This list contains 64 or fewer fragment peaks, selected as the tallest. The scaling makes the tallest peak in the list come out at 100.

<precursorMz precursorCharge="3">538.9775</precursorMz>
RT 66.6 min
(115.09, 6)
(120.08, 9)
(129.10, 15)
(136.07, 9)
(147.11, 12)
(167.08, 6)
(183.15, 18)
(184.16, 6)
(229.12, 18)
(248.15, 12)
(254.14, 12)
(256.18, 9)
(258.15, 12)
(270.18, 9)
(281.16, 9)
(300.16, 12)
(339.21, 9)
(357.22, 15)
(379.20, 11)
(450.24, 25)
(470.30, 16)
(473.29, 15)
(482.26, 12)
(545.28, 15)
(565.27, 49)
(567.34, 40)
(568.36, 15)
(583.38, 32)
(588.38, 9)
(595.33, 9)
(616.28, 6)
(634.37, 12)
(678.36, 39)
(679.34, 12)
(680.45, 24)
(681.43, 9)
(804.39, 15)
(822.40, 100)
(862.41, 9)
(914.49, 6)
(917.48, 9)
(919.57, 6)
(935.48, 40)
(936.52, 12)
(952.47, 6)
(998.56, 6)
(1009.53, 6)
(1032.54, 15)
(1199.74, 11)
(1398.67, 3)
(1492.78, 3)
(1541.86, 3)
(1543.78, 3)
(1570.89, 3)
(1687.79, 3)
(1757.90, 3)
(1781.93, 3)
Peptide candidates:
* IKDLLPLGSIDAMTK | 99%
Formula: C72H127N17O22S; Error: +2.7 ppm; Bonds covered: 10 of 14; Observed mass: 1613.911 Da; Stretches of unproven order: I1-D3, G8-S9, M13-T14
Labelled peaks:
(115.09, 6) ?
(120.08, 9) ?
(129.10, 15) ?
(136.07, 9) ?
(147.11, 12) y1
(167.08, 6) ?
(183.15, 18) ?
(184.16, 6) ?
(229.12, 18) ?
(248.15, 12) ?
(254.14, 12) ?
(256.18, 9) ?
(258.15, 12) ?
(270.18, 9) ?
(281.16, 9) ?
(300.16, 12) int IDA
(339.21, 9) b3-18
(357.22, 15) b3
(379.20, 11) y3
(450.24, 25) y4
(470.30, 16) b4
(473.29, 15) ?
(482.26, 12) ?
(545.28, 15) ?
(565.27, 49) y5
(567.34, 40) ?
(568.36, 15) ?
(583.38, 32) b5
(588.38, 9) ?
(595.33, 9) ?
(616.28, 6) ?
(634.37, 12) ?
(678.36, 39) y6
(679.34, 12) ?
(680.45, 24) ?
(681.43, 9) ?
(804.39, 15) y8-18
(822.40, 100) y8
(862.41, 9) ?
(914.49, 6) ?
(917.48, 9) y9-18
(919.57, 6) b9-18
(935.48, 40) y9
(936.52, 12) ?
(952.47, 6) ?
(998.56, 6) ?
(1009.53, 6) ?
(1032.54, 15) y10
(1199.74, 11) ?
(1398.67, 3) ?
(1492.78, 3) ?
(1541.86, 3) ?
(1543.78, 3) ?
(1570.89, 3) ?
(1687.79, 3) ?
(1757.90, 3) ?
(1781.93, 3) ?

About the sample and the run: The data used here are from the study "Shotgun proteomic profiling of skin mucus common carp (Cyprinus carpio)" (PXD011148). Origin (species): Cyprinus carpio. Recorded for this sample: material: skin mucus; treatment: Ichthyophthirius multifiliis exposure by cohabitation; time: 1 day post-exposure; group: exposed 1 day. Digestion was done with trypsin. Mass spectrometer: TripleTOF 5600.